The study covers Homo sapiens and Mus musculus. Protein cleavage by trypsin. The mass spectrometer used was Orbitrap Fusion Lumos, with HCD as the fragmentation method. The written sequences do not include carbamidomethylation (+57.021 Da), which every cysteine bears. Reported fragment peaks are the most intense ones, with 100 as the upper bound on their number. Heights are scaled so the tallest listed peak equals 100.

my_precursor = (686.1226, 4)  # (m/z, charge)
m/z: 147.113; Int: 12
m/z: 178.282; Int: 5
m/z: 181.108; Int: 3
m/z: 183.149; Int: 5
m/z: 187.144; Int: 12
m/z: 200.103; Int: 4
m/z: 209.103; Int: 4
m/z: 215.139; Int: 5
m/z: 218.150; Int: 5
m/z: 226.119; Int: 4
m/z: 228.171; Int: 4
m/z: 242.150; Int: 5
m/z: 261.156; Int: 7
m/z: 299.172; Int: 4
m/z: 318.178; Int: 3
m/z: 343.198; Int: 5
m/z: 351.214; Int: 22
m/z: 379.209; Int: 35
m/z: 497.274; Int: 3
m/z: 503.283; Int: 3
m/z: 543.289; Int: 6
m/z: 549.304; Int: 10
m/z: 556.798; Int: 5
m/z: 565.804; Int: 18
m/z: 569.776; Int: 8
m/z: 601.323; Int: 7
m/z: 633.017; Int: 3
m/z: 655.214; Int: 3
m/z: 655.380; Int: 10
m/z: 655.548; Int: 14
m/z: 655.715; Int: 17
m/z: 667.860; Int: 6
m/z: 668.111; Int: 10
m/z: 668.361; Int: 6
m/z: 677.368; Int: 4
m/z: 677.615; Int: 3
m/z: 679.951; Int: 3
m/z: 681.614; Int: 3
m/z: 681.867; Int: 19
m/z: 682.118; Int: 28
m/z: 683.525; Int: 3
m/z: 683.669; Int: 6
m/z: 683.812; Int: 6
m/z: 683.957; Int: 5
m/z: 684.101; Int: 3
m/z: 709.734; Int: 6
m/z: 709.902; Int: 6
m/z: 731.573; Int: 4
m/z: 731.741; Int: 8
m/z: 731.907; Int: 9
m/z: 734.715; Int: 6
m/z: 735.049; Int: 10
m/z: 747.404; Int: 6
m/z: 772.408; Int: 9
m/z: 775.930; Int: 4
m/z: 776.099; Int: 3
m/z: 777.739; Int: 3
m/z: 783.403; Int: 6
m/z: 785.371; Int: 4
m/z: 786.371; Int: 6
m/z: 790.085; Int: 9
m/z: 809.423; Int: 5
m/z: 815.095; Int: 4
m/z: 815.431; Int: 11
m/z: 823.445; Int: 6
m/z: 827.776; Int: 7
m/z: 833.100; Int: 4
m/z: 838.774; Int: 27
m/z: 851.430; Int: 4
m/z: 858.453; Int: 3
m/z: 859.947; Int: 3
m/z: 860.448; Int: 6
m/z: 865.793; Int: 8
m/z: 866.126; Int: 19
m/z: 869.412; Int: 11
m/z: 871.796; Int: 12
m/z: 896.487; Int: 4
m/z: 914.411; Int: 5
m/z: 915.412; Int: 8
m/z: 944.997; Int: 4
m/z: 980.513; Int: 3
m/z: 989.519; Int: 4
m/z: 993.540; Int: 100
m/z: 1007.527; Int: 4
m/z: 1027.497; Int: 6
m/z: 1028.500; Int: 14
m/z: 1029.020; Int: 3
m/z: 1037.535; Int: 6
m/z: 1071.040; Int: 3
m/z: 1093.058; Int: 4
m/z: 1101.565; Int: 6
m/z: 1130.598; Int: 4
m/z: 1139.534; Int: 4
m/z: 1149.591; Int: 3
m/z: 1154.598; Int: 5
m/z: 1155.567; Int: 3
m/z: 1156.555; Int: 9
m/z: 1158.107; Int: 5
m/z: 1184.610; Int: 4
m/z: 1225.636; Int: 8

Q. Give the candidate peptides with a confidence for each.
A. KVAQIQNAGLGEFRIRDLNDEINK
Confidence: 0.99

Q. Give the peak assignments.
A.
- 147.11: y1
- 228.17: b2
- 242.15: internal AGL
- 261.16: y2
- 299.17: internal VAQ
- 503.28: y4
- 633.02: b17+++
- 681.61: p-H2O++++
- 681.87: p-NH3++++
- 682.12: p-NH3++++ isotope
- 734.72: y19+++
- 735.05: y19+++ isotope
- 772.41: y20+++
- 790.09: b21+++
- 815.10: y21+++
- 815.43: y21+++ isotope
- 827.78: b22+++
- 838.77: y22+++
- 851.43: y14-NH3++
- 859.95: y14++
- 860.45: y14++ isotope
- 865.79: b23+++
- 866.13: b23+++ isotope
- 871.80: y23+++
- 945.00: y16++
- 980.51: y17++
- 1029.02: y18-NH3++
- 1037.54: y18++
- 1093.06: y19-NH3++
- 1101.57: y19++
- 1149.59: y20-NH3++
- 1158.11: y20++

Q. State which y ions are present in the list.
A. y1, y2, y4, y14, y16, y17, y18, y19, y20, y21, y22 and y23.